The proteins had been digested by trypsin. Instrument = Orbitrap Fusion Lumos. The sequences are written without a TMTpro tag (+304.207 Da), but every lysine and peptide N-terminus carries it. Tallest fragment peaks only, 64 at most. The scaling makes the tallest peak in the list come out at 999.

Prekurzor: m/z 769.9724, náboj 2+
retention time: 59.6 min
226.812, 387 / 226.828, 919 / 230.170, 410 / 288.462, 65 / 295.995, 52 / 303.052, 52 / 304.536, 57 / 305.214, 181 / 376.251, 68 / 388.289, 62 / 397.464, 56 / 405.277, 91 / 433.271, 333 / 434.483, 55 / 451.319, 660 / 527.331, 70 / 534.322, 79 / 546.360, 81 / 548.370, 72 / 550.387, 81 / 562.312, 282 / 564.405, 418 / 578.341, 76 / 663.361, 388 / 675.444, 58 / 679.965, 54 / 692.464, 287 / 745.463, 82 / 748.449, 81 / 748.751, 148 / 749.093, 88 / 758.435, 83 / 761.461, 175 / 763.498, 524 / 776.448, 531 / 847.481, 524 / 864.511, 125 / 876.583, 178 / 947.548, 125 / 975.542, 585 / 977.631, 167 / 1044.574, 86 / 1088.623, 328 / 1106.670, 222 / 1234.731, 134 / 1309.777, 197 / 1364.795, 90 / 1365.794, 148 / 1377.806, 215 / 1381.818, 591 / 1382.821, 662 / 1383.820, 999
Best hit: QETIAQLK 99%
Molecular formula: C56[13C]14H121N13[15N]4O20 | Monoisotopic mass: 1537.9325 Da | Precursor error: -1.5 ppm | Cleavages seen: 7 of 7 | Measured neutral mass: 1537.930 Da
Identified fragments:
226.812, 387 (?) / 226.828, 919 (?) / 230.170, 410 (?) / 288.462, 65 (?) / 295.995, 52 (?) / 303.052, 52 (?) / 304.536, 57 (?) / 305.214, 181 (tag ion) / 376.251, 68 (?) / 388.289, 62 (?) / 397.464, 56 (?) / 405.277, 91 (a1) / 433.271, 333 (b1) / 434.483, 55 (?) / 451.319, 660 (y1) / 527.331, 70 (?) / 534.322, 79 (a2) / 546.360, 81 (?) / 548.370, 72 (?) / 550.387, 81 (?) / 562.312, 282 (b2) / 564.405, 418 (y2) / 578.341, 76 (?) / 663.361, 388 (b3) / 675.444, 58 (?) / 679.965, 54 (?) / 692.464, 287 (y3) / 745.463, 82 (?) / 748.449, 81 (a4) / 748.751, 148 (?) / 749.093, 88 (?) / 758.435, 83 (b4-H2O) / 761.461, 175 (precursor-NH3++) / 763.498, 524 (y4) / 776.448, 531 (b4) / 847.481, 524 (b5) / 864.511, 125 (?) / 876.583, 178 (y5) / 947.548, 125 (a6) / 975.542, 585 (b6) / 977.631, 167 (y6) / 1044.574, 86 (?) / 1088.623, 328 (b7) / 1106.670, 222 (y7) / 1234.731, 134 (?) / 1309.777, 197 (?) / 1364.795, 90 (?) / 1365.794, 148 (?) / 1377.806, 215 (?) / 1381.818, 591 (?) / 1382.821, 662 (?) / 1383.820, 999 (?)